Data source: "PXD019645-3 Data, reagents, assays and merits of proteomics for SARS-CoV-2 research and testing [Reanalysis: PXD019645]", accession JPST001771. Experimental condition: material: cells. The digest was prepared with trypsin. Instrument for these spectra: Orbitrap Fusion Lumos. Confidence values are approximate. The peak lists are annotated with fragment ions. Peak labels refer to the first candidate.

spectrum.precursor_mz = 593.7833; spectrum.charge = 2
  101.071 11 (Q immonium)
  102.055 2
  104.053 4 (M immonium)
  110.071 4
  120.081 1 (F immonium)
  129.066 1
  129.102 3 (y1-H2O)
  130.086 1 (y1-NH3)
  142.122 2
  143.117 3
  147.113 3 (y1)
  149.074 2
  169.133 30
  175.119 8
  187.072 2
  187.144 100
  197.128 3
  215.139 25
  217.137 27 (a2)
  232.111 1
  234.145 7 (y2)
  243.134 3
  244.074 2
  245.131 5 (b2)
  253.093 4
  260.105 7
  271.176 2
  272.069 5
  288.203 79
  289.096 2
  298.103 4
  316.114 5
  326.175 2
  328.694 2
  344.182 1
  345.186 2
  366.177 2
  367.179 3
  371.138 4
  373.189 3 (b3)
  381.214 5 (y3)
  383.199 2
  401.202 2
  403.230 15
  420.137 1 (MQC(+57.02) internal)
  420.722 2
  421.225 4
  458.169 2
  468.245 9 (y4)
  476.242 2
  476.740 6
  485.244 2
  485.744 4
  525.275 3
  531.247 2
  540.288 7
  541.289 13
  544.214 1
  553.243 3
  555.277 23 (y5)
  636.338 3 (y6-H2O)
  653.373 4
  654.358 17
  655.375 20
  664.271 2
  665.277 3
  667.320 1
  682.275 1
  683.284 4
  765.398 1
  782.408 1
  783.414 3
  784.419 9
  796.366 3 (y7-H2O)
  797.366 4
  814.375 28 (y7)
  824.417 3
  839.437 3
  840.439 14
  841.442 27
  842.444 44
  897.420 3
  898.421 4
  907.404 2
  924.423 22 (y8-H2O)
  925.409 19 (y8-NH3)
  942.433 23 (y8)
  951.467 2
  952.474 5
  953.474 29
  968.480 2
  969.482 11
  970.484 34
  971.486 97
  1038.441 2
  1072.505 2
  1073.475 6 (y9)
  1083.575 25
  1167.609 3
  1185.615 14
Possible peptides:
1. LMQC(+57.02)VSSFSK [99%]
Mods: carbamidomethylation on C4
Elemental formula: C50H83N13O16S2
Theoretical neutral mass: 1185.5522 Da
Precursor mass error: -0.1 ppm
Backbone bonds with an ion: 8 of 9
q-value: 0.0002
Observed mass: 1185.552 Da
Residues the ladder does not order: C4-V5